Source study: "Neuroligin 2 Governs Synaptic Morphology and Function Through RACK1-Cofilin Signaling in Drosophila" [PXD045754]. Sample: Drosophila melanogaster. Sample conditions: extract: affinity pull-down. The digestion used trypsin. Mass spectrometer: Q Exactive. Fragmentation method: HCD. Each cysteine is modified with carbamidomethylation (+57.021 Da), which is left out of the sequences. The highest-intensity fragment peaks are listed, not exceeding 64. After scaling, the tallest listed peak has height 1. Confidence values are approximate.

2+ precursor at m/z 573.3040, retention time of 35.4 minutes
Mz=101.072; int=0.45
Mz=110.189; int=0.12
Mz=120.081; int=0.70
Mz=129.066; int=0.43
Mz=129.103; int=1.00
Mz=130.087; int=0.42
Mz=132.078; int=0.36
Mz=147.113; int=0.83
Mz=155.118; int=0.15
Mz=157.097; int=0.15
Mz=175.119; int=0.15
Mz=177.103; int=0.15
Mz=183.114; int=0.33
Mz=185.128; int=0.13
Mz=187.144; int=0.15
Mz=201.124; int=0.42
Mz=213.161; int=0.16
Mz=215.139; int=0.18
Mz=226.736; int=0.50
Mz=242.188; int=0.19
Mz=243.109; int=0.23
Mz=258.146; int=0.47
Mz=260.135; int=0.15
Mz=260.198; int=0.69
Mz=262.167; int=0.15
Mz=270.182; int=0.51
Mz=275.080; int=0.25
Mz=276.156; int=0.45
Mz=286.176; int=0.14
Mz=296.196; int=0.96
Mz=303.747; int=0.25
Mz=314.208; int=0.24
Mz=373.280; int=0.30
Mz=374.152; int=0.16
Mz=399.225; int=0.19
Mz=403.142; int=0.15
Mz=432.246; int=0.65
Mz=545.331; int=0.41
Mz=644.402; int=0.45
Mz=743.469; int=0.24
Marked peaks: 147.113 is y1, 276.156 is y2, 432.246 is y4, 545.331 is y5, 644.402 is y6, 743.469 is y7, 129.066 is b2, 243.109 is b3, 403.142 is b4, 129.103 is y1-H2O, 130.087 is y1-NH3, 258.146 is y2-H2O, 101.072 is a2, 270.182 is VLG internal, 374.152 is NCV internal, 399.225 is LGVE internal
Call: GANCVVLGVEK
Chance of being right: 0.99
PTMs: only the fixed ones
Monoisotopic mass: 1144.5910 Da
Intensity explained: 50%
Bond coverage: 8 of 10
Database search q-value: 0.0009
Measured neutral mass: 1144.593 Da